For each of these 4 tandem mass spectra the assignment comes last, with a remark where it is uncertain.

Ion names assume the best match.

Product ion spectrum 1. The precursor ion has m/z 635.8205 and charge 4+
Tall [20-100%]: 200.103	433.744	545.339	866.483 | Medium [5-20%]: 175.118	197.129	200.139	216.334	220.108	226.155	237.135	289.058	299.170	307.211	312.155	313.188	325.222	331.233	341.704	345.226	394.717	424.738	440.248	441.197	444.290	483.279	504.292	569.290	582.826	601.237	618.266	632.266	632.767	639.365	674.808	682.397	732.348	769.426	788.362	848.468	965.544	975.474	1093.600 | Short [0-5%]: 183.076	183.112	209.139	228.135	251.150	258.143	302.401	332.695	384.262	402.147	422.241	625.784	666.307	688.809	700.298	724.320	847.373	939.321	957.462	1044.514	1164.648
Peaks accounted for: [(175.118, "y1 +R"), (345.226, "y3 +VA"), (444.290, "y4 +V"), (545.339, "y5 +T"), (682.397, "y6 +H"), (341.704, "y6(2+)"), (228.135, "y6(3+)"), (769.426, "y7 +S"), (866.483, "y8 +P"), (433.744, "y8(2+)"), (965.544, "y9 +V"), (483.279, "y9(2+)"), (1093.600, "y10 +Q"), (1164.648, "y11 +A"), (582.826, "y11(2+)"), (639.365, "y12(2+) +L"), (226.155, "b2 +KP"), (325.222, "b3 +V"), (440.248, "b4 +D"), (569.290, "b5 +E"), (732.348, "b6 +Y"), (975.474, "b8 +KD"), (632.266, "b10(2+) +C(triox)H"), (688.809, "b11(2+) +L"), (724.320, "b12(2+) +A"), (788.362, "b13(2+) +Q"), (332.695, "y6-18(2+)"), (848.468, "y8-18"), (424.738, "y8-18(2+)"), (307.211, "b3-18"), (422.241, "b4-18"), (957.462, "b8-18"), (197.129, "internal PV"), (200.103, "internal AQ"), (251.150, "internal HL"), (289.058, "internal C(triox)H"), (299.170, "internal AQV"), (312.155, "internal PVD"), (313.188, "internal LAQ"), (441.197, "internal PVDE"), (632.767, "b10(2+) iso1")]
Peptide: KPVDEYKDC(triox)HLAQVPSHTVVAR [probable, 85%]
Chemical formula: C109H174N32O36S
Calculated mass: 2539.2489 Da
Backbone bonds with an ion: 17 of 21
Observed mass: 2539.253 Da
Residues whose order the peaks leave open: K1-P2, K7-D8, C9-H10, V20-A21

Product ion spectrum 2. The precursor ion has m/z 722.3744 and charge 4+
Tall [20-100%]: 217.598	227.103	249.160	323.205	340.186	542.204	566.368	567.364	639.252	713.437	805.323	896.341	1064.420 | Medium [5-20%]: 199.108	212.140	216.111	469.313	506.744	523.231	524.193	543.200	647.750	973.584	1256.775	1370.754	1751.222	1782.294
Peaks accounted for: [(469.313, "y4"), (566.368, "y5 +P"), (713.437, "y6 +F"), (973.584, "y8 +FL"), (542.204, "b4"), (639.252, "b5 +P"), (896.341, "b7 +PC(cam)"), (1064.420, "b9 +PA"), (524.193, "b4-18"), (199.108, "internal PE-28"), (227.103, "internal PE"), (323.205, "internal PPK"), (340.186, "internal PEL"), (523.231, "internal PPC(cam)PA")]
Peptide: (ac)-THTC(cam)PPC(cam)PAPELLGGPSVFLFPPKPK [possible, 40%]
Observed mass: 2885.468 Da

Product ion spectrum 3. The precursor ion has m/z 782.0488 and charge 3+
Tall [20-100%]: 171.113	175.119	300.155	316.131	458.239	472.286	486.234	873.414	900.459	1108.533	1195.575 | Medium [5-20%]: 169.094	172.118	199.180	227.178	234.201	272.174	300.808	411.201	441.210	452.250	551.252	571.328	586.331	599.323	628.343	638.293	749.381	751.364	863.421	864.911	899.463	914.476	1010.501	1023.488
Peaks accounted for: [(472.286, "y4"), (749.381, "y6 +YN"), (863.421, "y7 +N"), (1108.533, "y10 +GST"), (1195.575, "y11 +S"), (873.414, "y16(2+)"), (171.113, "b2 +GL"), (300.155, "b3 +E"), (486.234, "b4 +W"), (599.323, "b5 +I"), (864.911, "y16-17(2+)"), (458.239, "a4"), (571.328, "a5"), (316.131, "internal EW"), (172.118, "b2 iso1")]
Peptide: GLEWIGEINHSGSTNYNPS(fo)LK [possible, 40%]
Observed mass: 2343.125 Da

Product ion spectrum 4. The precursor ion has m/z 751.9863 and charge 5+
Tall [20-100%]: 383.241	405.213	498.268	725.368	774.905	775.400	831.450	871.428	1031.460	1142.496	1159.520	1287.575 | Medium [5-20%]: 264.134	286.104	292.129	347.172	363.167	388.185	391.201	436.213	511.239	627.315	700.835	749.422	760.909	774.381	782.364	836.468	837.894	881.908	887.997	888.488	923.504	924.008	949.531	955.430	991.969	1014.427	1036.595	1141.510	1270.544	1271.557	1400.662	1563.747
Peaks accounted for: [(383.241, "y3 +HVK"), (498.268, "y4 +D"), (627.315, "y5 +E"), (774.381, "y6 +F"), (871.428, "y7 +P"), (436.213, "y7(2+)"), (1031.460, "y8 +C(cam)"), (1159.520, "y9 +Q"), (1287.575, "y10 +Q"), (1400.662, "y11 +L"), (700.835, "y11(2+)"), (1563.747, "y12 +Y"), (782.364, "y12(2+)"), (881.908, "y14(2+) +AQ"), (955.430, "y15(2+) +F"), (391.201, "b3 +FKD"), (775.400, "b13(2+)"), (888.488, "b15(2+) +LI"), (924.008, "b16(2+) +A"), (1014.427, "y8-17"), (1141.510, "y9-18"), (1142.496, "y9-17"), (1270.544, "y10-17"), (837.894, "y13-17(2+)"), (264.134, "internal QY-28"), (292.129, "internal QY"), (347.172, "internal FAQ"), (363.167, "internal AQY"), (405.213, "internal FK(cm)A"), (1271.557, "y10-17 iso1")]
Peptide: FKDLGEENFK(cm)ALVLIAFAQYLQQC(cam)PFEDHVK [unlikely, 25%] or FK(cm)DLGEENFKALVLIAFAQYLQQC(cam)PFEDHVK [unlikely, 5%]
Same sequence; the site is what is uncertain.
Observed mass: 3754.895 Da

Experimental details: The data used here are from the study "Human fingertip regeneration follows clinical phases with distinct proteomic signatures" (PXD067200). Species sampled: Homo sapiens. The proteins underwent trypsin digestion. Note that the instrument was Q Exactive HF.